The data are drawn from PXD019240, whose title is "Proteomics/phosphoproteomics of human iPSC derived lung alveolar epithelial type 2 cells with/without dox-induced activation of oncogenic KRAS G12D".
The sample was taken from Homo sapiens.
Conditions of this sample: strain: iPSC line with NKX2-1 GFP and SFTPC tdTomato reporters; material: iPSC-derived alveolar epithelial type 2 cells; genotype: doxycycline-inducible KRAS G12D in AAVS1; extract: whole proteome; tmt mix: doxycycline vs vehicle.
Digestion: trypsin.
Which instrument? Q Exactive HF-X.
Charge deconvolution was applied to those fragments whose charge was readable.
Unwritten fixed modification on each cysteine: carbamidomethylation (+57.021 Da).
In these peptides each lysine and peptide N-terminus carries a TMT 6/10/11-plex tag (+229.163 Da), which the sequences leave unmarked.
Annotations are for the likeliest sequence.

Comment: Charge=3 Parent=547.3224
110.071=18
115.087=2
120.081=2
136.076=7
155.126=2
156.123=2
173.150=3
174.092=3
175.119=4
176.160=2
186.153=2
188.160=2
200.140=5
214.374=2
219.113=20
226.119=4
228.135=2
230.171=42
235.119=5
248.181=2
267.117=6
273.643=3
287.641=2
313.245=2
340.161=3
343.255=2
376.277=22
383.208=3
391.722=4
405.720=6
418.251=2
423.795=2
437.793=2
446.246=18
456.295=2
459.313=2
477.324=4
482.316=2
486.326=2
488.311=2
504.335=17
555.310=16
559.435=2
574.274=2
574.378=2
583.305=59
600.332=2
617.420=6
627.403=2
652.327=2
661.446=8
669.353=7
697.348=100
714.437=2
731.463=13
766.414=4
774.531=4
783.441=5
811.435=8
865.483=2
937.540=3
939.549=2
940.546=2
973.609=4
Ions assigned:
ion	m/z
y1 +K	376.277
y2 +Q	504.335
y3 +I	617.420
y4 +N	731.463
b2 +SE	446.246
b3 +H	583.305
b4 +N	697.348
b5++ +L	405.720
y2-H2O	486.326
y4-NH3	714.437
a2	418.251
a3	555.310
a4	669.353
int. NL-CO	200.140
int. NL	228.135
imm H	110.071
intact tag	230.171
Proposed sequence: SEHNLVNIQK
Conf.: 99%
Alternatives: none
Modified residues: only the fixed ones; Mass error: -0.3 ppm; Bonds covered: 8 of 9; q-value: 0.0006; Protein match: SAGA-associated factor 29 (SGF29, Q96ES7); Protein positions: 31-40; Residues the ladder does not order: S1-E2